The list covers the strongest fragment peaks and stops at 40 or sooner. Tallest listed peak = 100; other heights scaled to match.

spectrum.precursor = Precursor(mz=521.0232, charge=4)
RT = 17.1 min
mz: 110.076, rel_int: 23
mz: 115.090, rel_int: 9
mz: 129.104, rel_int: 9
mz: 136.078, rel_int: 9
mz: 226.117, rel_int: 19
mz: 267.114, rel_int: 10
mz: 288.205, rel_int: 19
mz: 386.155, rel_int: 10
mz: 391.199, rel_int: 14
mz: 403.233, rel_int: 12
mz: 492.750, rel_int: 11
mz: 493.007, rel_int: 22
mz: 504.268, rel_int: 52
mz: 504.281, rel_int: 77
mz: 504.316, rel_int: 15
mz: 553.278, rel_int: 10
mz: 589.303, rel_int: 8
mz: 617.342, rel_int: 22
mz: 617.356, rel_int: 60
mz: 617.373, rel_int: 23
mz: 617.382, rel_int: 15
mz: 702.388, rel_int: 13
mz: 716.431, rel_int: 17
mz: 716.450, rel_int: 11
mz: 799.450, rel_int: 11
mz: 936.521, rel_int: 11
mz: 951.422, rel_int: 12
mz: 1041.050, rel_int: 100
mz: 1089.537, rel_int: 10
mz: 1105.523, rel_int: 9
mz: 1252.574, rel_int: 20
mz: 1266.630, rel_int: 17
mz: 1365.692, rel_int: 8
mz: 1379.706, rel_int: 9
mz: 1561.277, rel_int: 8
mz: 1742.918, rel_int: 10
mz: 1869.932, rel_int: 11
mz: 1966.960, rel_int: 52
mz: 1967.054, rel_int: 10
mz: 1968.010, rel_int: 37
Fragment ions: [(288.205, "y2"), (403.233, "y3"), (504.281, "y4"), (617.373, "y5"), (716.431, "y6"), (1266.630, "y10"), (1379.706, "y11"), (1742.918, "y14"), (1968.010, "y16"), (589.303, "b5"), (702.388, "b6"), (1041.050, "p++"), (136.078, "immonium Y")]
Suggested sequence: LPQSYLIHEHM[+15.9949]VITDRI
Match probability: 0.99
Not ruled out: none in contention
Modified residues: oxidation on M11; Calculated monoisotopic mass: 2080.0775 Da; Explained intensity: 43%; Bonds covered: 10 of 16; From protein: Integral membrane protein 2B (ITM2B, Q9Y287); Position in protein: 193-209; Protein's organism: Homo sapiens; Measured neutral mass: 2080.064 Da; Residues the ladder does not order: P2-Q3, S4-Y5, H8-M11, R16-I17

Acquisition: The sample under study is from Homo sapiens. Conditions of this sample: run type: fraction series; strain: IHW09072; material: HLA-homozygous B lymphoblastoid cells; medium: RPMI with 15% fetal bovine serum and sodium pyruvate; extract: HLA-DQ-bound peptides (SPVL3 antibody affinity eluate); fraction: RP-HPLC fraction 23. A protease was not used on the sample before the peptides were measured. Acquisition instrument: TripleTOF 5600.